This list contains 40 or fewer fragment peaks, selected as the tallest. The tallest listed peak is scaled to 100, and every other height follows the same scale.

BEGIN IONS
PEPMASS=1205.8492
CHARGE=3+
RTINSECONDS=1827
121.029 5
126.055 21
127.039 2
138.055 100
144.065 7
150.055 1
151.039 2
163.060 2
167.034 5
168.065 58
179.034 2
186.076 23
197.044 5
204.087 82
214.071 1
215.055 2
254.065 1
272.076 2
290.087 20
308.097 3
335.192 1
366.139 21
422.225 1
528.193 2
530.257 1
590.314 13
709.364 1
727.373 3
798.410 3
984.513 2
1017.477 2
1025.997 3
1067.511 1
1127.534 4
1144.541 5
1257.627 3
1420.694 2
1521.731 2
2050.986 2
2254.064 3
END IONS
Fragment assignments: y3+ at 335.192 | y4+ at 422.225 | y6+ at 590.314 | y7+ at 727.373 | y8+ at 798.410 | y10+ at 984.513 | y11+ at 1144.541 | y12+ at 1257.627 | y13+ at 1420.694 | y14+ at 1521.731 | b5+ at 530.257 | y7-H2O+ at 709.364 | ox HexNAc fragment at 138.055 | ox HexNAc fragment at 144.065 | ox HexNAc-2H2O at 168.065 | ox HexNAc-H2O at 186.076 | ox HexNAc at 204.087 | ox NeuGc-H2O at 290.087 | ox NeuGc at 308.097 | ox HexHexNAc at 366.139 | ox Hex2HexNAc at 528.193 | Y0++ at 1025.997 | Y0+ at 2050.986 | Y1+ at 2254.064
Leading candidate: SSLN(HexNAc3Hex4NeuGc1)QTYIC(cam)SVAHPASSTK, fairly confident, 90%
PTMs: an N-glycan of composition HexNAc3Hex4NeuGc1 on N4 and carbamidomethylation on C9; Chemical formula: C145H235N29O75S; Calculated mass: 3614.5187 Da; Intensity explained: 86%; Bonds covered: 10 of 18; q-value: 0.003; From protein: Immunoglobulin heavy constant mu (IGHM, H9GZQ9); Protein positions: 203-221; Organism: Equus caballus

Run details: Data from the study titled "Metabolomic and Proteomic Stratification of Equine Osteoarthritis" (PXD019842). Sample origin: Equus caballus. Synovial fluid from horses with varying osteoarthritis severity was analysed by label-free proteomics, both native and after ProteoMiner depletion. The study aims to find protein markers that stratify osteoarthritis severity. Sample conditions: material: synovial fluid; extract: native (no depletion). The digestion used trypsin. Instrument used: Q Exactive.